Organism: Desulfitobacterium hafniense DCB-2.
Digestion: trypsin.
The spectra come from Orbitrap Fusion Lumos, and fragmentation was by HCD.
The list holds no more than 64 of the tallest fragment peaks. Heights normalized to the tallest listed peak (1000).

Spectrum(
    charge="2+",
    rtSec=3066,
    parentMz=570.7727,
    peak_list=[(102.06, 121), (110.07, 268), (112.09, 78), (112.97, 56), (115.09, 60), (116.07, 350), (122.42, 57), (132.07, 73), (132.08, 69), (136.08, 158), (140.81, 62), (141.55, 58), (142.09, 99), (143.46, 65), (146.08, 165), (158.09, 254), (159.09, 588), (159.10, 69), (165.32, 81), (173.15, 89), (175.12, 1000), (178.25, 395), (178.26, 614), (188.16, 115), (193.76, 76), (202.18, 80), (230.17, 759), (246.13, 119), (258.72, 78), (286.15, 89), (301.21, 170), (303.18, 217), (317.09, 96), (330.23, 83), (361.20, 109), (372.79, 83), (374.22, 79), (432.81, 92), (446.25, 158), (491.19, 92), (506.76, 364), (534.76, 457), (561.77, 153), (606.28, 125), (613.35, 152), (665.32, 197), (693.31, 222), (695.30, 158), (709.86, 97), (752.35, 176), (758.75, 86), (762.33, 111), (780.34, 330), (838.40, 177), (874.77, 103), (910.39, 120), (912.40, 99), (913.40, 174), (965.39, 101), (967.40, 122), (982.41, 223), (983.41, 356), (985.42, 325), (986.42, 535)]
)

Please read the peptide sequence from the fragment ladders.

The 2+ precursor at m/z 570.7727 corresponds to a neutral mass of 1139.531 Da.

y fragments, read from the C-terminus, starting with one water and one proton (19.018):
y1 175.12: +156.10 = R
y2 361.20: +186.08 = W
y(n) 695.30: +334.10 = an unassigned stretch
Whole peptide (MH+) minus the last y ion: 445.24 = a gap that could be D + T, or E + S, after taking off the terminal +229.16

b ions read from the N-terminal end; the starting point is a proton (1.007):
b2 446.25: +445.24 = a gap that could be D + T, or E + S, after taking off the terminal +229.16
b3 606.28: +160.03 = C(+57.02)
b4 693.31: +87.03 = S
b5 780.34: +87.03 = S
Delta (MH+ - H2O - last b): 342.19 = a gap that could be R + W

Combined: <445.24>C(cam)SSWR. These steps give only the mass of each gap.

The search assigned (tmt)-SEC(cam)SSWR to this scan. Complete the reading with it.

- (tmt)-SE: calculated 445.238, observed 445.24
The whole peptide comes to 1139.523 Da, against 1139.531 measured.

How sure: 0.90
Labelled peaks: y1 at 175.12, y2 at 361.20, y5 at 695.30, b2 at 446.25, b3 at 606.28, b4 at 693.31, b5 at 780.34, y1-NH3 at 158.09, b5-H2O at 762.33, a4 at 665.32, a5 at 752.35, p-H2O++ at 561.77, immonium E at 102.06, immonium R-NH3 at 112.09, immonium W at 159.09, intact tag at 230.17